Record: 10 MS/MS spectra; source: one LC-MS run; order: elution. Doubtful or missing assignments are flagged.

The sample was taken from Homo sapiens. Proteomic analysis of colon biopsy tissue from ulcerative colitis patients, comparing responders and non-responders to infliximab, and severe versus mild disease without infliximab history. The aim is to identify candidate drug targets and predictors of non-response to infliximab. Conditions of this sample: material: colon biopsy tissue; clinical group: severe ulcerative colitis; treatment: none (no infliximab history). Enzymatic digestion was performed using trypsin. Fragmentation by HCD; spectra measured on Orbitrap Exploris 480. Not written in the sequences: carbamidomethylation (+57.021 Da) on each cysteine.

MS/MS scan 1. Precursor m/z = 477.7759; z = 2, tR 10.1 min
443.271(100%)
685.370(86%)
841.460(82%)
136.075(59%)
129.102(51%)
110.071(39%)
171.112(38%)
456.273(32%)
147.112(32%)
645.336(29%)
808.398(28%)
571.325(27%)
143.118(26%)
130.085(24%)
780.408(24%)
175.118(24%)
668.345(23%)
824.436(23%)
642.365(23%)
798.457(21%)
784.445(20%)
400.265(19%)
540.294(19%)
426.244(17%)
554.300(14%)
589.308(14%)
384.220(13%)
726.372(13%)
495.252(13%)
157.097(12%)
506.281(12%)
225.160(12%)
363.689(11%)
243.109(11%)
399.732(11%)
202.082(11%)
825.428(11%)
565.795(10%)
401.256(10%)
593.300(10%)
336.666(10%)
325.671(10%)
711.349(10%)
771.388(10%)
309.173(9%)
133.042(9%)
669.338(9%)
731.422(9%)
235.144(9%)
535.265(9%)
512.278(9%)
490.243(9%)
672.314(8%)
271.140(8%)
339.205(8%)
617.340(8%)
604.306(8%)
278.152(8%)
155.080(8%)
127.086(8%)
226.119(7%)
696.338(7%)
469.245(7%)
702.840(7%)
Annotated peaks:
| m/z | ion |
|---|---|
| 175.118 | y1 |
| 443.271 | y3 |
| 571.325 | y4 |
| 685.370 | y5 |
| 784.445 | y6 |
| 841.460 | y7 |
| 171.112 | b2 |
| 384.220 | b4 |
| 512.278 | b5 |
| 426.244 | y3-NH3 |
| 554.300 | y4-NH3 |
| 668.345 | y5-NH3 |
| 824.436 | y7-NH3 |
| 495.252 | b5-NH3 |
| 143.118 | a2 |
| 129.102 | internal-GV-CO |
| 157.097 | internal-GV |
| 226.119 | internal-QP |
| 243.109 | internal-NQ |
| 271.140 | internal-GVN |
Ranking:
* IGVNQPK[Carbamyl]R [strong]
Calculated mass: 953.5407 Da

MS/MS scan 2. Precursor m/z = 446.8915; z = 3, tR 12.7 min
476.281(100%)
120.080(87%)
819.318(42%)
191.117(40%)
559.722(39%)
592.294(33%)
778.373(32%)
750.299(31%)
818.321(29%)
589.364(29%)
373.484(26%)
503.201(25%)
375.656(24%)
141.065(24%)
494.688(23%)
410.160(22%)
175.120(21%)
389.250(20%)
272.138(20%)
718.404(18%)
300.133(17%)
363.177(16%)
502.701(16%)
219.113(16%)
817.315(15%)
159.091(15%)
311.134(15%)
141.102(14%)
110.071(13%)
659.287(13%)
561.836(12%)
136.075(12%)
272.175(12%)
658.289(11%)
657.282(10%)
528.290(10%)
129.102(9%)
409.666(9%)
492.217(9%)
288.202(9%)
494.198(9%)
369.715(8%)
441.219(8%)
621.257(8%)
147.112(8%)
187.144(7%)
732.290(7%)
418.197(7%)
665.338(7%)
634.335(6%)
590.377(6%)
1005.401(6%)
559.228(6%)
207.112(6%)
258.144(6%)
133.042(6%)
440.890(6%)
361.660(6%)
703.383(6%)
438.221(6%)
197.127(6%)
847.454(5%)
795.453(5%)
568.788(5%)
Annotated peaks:
| m/z | ion |
|---|---|
| 175.120 | y1 |
| 288.202 | y2 |
| 389.250 | y3 |
| 476.281 | y4 |
| 589.364 | y5 |
| 718.404 | y6 |
| 847.454 | y7 |
| 363.177 | b3 |
| 492.217 | b4 |
| 621.257 | b5 |
| 311.134 | b5(2+) |
| 750.299 | b6 |
| 375.656 | b6(2+) |
| 732.290 | b6-H2O |
| 440.890 | parent-H2O(3+) |
| 441.219 | parent-NH3(3+) |
| 110.071 | immonium H |
Ranking:
* KN[Ammonia-loss]HEEEISTLR [moderate]

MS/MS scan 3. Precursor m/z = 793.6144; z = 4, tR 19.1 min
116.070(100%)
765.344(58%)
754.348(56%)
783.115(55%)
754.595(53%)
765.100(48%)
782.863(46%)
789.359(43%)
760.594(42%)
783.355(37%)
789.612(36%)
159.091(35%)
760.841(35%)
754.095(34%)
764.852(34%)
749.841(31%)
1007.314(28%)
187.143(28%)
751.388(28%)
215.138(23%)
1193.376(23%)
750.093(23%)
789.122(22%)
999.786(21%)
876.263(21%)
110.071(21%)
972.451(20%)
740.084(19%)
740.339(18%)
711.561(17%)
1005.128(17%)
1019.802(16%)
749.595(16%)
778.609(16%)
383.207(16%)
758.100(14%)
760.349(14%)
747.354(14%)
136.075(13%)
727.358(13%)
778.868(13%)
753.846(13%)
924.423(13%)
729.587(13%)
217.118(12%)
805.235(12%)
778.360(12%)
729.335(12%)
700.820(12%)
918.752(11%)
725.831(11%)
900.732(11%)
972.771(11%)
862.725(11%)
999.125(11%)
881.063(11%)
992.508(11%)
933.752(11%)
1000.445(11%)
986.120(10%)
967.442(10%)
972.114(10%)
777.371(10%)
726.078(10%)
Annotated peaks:
| m/z | ion |
|---|---|
| 116.070 | y1 |
| 217.118 | y2 |
| 727.358 | y8 |
| 992.508 | y10 |
| 900.732 | y25(3+) |
| 924.423 | y26(3+) |
| 740.084 | y27(4+) |
| 765.344 | y28(4+) |
| 215.138 | b2 |
| 725.831 | b12(2+) |
| 783.355 | b13(2+) |
| 383.207 | b3-H2O |
| 187.143 | a2 |
| 789.122 | parent-H2O(4+) |
| 789.359 | parent-NH3(4+) |
| 110.071 | immonium H |
| 159.091 | immonium W |
| 740.339 | y27(4+) 13C |
| 789.612 | parent-NH3(4+) 13C |
Ranking:
* LTWASHEK[Carbamyl]MHEGDEGPGHHHKPGLGEGTP [very weak]

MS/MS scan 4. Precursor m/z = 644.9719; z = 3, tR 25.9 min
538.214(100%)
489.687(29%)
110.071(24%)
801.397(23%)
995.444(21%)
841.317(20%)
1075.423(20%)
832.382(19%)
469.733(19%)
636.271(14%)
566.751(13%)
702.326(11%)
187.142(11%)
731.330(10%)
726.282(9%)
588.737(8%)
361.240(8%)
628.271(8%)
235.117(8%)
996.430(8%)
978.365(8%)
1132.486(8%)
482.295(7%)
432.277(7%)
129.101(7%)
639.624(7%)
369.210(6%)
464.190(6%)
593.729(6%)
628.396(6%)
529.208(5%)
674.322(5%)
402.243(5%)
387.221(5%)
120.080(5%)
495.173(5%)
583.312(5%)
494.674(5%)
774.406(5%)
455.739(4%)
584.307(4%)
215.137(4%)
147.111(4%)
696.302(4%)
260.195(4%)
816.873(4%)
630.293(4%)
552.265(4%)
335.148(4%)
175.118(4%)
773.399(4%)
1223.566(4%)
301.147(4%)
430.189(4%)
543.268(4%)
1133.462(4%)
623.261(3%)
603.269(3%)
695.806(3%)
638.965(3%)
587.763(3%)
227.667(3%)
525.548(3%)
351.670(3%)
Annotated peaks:
| m/z | ion |
|---|---|
| 147.111 | y1 |
| 301.147 | y3 |
| 430.189 | y4 |
| 543.268 | y5 |
| 674.322 | y6 |
| 731.330 | y7 |
| 832.382 | y8 |
| 995.444 | y9 |
| 1132.486 | y10 |
| 566.751 | y10(2+) |
| 603.269 | b5 |
| 702.326 | b6 |
| 351.670 | b6(2+) |
| 801.397 | b7 |
| 469.733 | b8(2+) |
| 630.293 | b11(2+) |
| 695.806 | b12(2+) |
| 816.873 | b14(2+) |
| 129.101 | y1-H2O |
| 773.399 | a7 |
| 638.965 | parent-H2O(3+) |
| 110.071 | immonium H |
| 696.302 | b12(2+) 13C |
Ranking:
* RGQTCVVHYTGMLED[Dehydrated]GK [strong]
Calculated mass: 1931.8982 Da

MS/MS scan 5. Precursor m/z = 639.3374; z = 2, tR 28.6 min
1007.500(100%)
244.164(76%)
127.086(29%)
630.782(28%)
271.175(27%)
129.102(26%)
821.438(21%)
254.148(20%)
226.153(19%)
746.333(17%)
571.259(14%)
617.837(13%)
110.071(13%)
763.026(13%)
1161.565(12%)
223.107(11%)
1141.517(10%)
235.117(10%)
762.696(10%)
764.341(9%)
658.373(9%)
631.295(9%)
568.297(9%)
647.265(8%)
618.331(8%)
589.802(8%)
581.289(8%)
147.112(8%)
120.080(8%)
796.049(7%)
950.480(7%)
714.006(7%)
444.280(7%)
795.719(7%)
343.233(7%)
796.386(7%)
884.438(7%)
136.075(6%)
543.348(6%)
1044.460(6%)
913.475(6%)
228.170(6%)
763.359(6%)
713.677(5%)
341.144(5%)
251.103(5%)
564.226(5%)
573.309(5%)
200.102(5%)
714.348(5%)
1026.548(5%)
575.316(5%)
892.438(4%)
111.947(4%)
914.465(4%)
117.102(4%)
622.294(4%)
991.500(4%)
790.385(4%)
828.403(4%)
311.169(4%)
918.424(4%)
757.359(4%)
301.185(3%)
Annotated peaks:
| m/z | ion |
|---|---|
| 147.112 | y1 |
| 244.164 | y2 |
| 343.233 | y3 |
| 444.280 | y4 |
| 543.348 | y5 |
| 658.373 | y6 |
| 821.438 | y7 |
| 950.480 | y8 |
| 1007.500 | y9 |
| 589.802 | y10(2+) |
| 271.175 | b2 |
| 129.102 | y1-H2O |
| 226.153 | y2-H2O |
| 1161.565 | y10-NH3 |
| 581.289 | y10-NH3(2+) |
| 254.148 | b2-NH3 |
| 311.169 | b3-NH3 |
| 918.424 | b8-NH3 |
| 136.075 | immonium Y |
Ranking:
* VK[Carbamyl]GEYDVTVPK [strong]
Calculated mass: 1276.6663 Da

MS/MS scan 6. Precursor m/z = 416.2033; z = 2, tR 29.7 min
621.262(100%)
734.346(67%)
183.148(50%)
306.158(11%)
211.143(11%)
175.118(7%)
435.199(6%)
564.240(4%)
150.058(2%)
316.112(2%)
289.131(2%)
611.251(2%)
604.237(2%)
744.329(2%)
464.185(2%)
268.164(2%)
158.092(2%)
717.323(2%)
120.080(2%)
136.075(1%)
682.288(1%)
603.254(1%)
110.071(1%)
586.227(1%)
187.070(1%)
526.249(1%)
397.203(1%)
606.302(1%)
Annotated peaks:
| m/z | ion |
|---|---|
| 175.118 | y1 |
| 306.158 | y2 |
| 435.199 | y3 |
| 564.240 | y4 |
| 621.262 | y5 |
| 734.346 | y6 |
| 211.143 | b2 |
| 268.164 | b3 |
| 397.203 | b4 |
| 526.249 | b5 |
| 158.092 | y1-NH3 |
| 289.131 | y2-NH3 |
| 603.254 | y5-H2O |
| 604.237 | y5-NH3 |
| 717.323 | y6-NH3 |
| 183.148 | a2 |
| 187.070 | internal-GE |
| 316.112 | internal-GEE |
Ranking:
* PLGEEMR [very strong]
Calculated mass: 830.3956 Da

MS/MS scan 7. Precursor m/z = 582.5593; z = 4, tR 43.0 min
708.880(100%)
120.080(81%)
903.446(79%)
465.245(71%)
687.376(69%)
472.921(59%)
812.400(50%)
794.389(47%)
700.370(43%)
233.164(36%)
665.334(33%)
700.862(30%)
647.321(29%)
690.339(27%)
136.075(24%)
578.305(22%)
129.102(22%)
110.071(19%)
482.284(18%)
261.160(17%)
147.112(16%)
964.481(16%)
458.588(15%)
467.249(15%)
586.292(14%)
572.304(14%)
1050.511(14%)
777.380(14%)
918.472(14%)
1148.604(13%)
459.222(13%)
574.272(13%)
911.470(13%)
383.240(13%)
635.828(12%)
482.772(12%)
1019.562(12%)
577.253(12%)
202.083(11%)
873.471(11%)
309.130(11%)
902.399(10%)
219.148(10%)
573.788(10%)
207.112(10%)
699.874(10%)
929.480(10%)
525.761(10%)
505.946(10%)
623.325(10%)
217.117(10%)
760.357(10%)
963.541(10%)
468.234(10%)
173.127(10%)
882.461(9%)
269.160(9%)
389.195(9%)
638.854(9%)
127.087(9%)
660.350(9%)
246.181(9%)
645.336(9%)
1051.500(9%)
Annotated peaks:
| m/z | ion |
|---|---|
| 147.112 | y1 |
| 246.181 | y2 |
| 383.240 | y3 |
| 1019.562 | y9 |
| 1148.604 | y10 |
| 660.350 | y11(2+) |
| 708.880 | y12(2+) |
| 472.921 | y12(3+) |
| 505.946 | y13(3+) |
| 309.130 | b3 |
| 578.305 | b6 |
| 665.334 | b7 |
| 812.400 | b8 |
| 911.470 | b9 |
| 129.102 | y1-H2O |
| 699.874 | y12-H2O(2+) |
| 700.370 | y12-NH3(2+) |
| 647.321 | b7-H2O |
| 794.389 | b8-H2O |
| 964.481 | b18-NH3(2+) |
| 269.160 | internal-PK[Carbamyl] |
| 459.222 | internal-K[Carbamyl]ETG |
| 110.071 | immonium H |
| 120.080 | immonium F |
Ranking:
* NGHVGISFVPK[Carbamyl]ETGEHLVHVK [strong]
Calculated mass: 2326.2182 Da

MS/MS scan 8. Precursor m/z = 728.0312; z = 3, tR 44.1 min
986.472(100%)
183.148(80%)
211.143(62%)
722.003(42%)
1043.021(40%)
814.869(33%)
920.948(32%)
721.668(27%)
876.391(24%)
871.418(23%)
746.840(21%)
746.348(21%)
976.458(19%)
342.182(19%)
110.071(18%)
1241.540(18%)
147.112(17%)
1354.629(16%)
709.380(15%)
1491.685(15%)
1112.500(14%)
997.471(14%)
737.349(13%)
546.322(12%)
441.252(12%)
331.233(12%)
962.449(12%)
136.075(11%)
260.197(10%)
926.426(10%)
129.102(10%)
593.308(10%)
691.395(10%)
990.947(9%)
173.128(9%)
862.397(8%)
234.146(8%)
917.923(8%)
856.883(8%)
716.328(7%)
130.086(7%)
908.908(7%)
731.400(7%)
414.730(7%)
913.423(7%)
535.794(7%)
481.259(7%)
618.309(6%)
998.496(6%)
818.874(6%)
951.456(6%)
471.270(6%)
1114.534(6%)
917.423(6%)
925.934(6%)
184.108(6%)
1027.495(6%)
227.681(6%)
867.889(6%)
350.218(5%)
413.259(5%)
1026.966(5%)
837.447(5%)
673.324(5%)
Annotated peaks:
| m/z | ion |
|---|---|
| 147.112 | y1 |
| 260.197 | y2 |
| 331.233 | y3 |
| 546.322 | y5 |
| 709.380 | y6 |
| 837.447 | y7 |
| 997.471 | y8 |
| 1112.500 | y9 |
| 1241.540 | y10 |
| 1354.629 | y11 |
| 1491.685 | y12 |
| 746.348 | y12(2+) |
| 814.869 | y13(2+) |
| 871.418 | y14(2+) |
| 920.948 | y15(2+) |
| 986.472 | y16(2+) |
| 1043.021 | y17(2+) |
| 211.143 | b2 |
| 342.182 | b3 |
| 441.252 | b4 |
| 691.395 | b6 |
| 414.730 | b7(2+) |
| 471.270 | b8(2+) |
| 535.794 | b9(2+) |
| 593.308 | b10(2+) |
| 673.324 | b11(2+) |
| 737.349 | b12(2+) |
| 818.874 | b13(2+) |
| 862.397 | b14(2+) |
| 926.426 | b15(2+) |
| 129.102 | y1-H2O |
| 130.086 | y1-NH3 |
| 917.423 | b15-H2O(2+) |
| 917.923 | b15-NH3(2+) |
| 183.148 | a2 |
| 413.259 | a4 |
| 350.218 | internal-VIH |
| 481.259 | internal-MVIH |
| 110.071 | immonium H |
| 136.075 | immonium Y |
Ranking:
* PLMVIHHLEDCQYSQALK [very strong]
Calculated mass: 2181.0711 Da

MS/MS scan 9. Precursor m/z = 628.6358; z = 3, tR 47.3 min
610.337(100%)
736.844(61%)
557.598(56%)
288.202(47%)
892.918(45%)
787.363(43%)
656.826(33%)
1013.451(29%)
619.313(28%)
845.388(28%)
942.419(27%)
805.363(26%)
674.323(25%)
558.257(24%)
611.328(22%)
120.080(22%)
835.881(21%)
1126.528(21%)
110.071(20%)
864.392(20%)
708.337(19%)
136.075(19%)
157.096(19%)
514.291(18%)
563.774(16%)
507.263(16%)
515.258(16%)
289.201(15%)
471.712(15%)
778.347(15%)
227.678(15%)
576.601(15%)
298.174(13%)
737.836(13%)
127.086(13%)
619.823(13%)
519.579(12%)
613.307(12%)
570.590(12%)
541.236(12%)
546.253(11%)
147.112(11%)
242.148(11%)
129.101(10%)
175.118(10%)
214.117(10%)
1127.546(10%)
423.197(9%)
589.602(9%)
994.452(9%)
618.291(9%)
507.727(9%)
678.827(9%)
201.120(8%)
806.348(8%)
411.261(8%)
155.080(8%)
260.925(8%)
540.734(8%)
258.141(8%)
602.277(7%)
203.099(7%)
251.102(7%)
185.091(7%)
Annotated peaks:
| m/z | ion |
|---|---|
| 175.118 | y1 |
| 288.202 | y2 |
| 514.291 | y4 |
| 674.323 | y5 |
| 805.363 | y6 |
| 942.419 | y7 |
| 471.712 | y7(2+) |
| 1013.451 | y8 |
| 1126.528 | y9 |
| 563.774 | y9(2+) |
| 613.307 | y10(2+) |
| 656.826 | y11(2+) |
| 736.844 | y12(2+) |
| 787.363 | y13(2+) |
| 835.881 | y14(2+) |
| 557.598 | y14(3+) |
| 864.392 | y15(2+) |
| 576.601 | y15(3+) |
| 892.918 | y16(2+) |
| 157.096 | b2 |
| 214.117 | b3 |
| 778.347 | y13-H2O(2+) |
| 129.101 | a2 |
| 127.086 | internal-GP-CO |
| 155.080 | internal-GP |
| 110.071 | immonium H |
Ranking:
* VGGPTCSVIAHMCPEIR [very strong]
Calculated mass: 1882.8852 Da

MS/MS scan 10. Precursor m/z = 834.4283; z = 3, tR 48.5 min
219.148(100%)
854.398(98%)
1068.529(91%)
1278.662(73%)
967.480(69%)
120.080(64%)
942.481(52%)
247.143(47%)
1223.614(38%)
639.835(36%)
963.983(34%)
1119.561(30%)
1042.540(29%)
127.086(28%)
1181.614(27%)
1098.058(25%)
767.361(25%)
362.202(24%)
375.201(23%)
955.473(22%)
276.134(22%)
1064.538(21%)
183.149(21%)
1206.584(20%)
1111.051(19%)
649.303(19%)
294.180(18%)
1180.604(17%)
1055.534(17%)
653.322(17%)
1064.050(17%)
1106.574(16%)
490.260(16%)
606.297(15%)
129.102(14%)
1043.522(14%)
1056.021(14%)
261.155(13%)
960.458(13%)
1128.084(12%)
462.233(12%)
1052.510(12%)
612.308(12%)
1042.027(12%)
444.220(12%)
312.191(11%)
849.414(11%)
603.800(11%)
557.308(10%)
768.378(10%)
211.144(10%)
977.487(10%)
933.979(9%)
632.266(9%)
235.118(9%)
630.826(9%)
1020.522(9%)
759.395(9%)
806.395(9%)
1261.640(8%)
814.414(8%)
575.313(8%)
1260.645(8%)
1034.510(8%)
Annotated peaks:
| m/z | ion |
|---|---|
| 261.155 | y2 |
| 362.202 | y3 |
| 490.260 | y4 |
| 653.322 | y5 |
| 767.361 | y6 |
| 854.398 | y7 |
| 967.480 | y8 |
| 1068.529 | y9 |
| 1181.614 | y10 |
| 1278.662 | y11 |
| 639.835 | y11(2+) |
| 963.983 | y16(2+) |
| 1020.522 | y17(2+) |
| 1064.050 | y18(2+) |
| 247.143 | b2 |
| 375.201 | b3 |
| 462.233 | b4 |
| 575.313 | b5 |
| 1052.510 | b9 |
| 1223.614 | b10 |
| 612.308 | b10(2+) |
| 129.102 | y1-H2O |
| 1260.645 | y11-H2O |
| 1261.640 | y11-NH3 |
| 630.826 | y11-H2O(2+) |
| 955.473 | y16-NH3(2+) |
| 1055.534 | y18-NH3(2+) |
| 1119.561 | y19-NH3(2+) |
| 444.220 | b4-H2O |
| 557.308 | b5-H2O |
| 1034.510 | b9-H2O |
| 1206.584 | b10-NH3 |
| 603.800 | b10-NH3(2+) |
| 219.148 | a2 |
| 183.149 | internal-LP-CO |
| 211.144 | internal-LP |
| 235.118 | internal-PH |
| 276.134 | internal-FQ |
| 294.180 | internal-PLT-H2O |
| 312.191 | internal-PLT |
| 649.303 | internal-PHENK[Carbamyl] |
| 120.080 | immonium F |
Ranking:
* VFQSLPHENK[Carbamyl]PLTLSNYQTNK [strong]
Calculated mass: 2500.2710 Da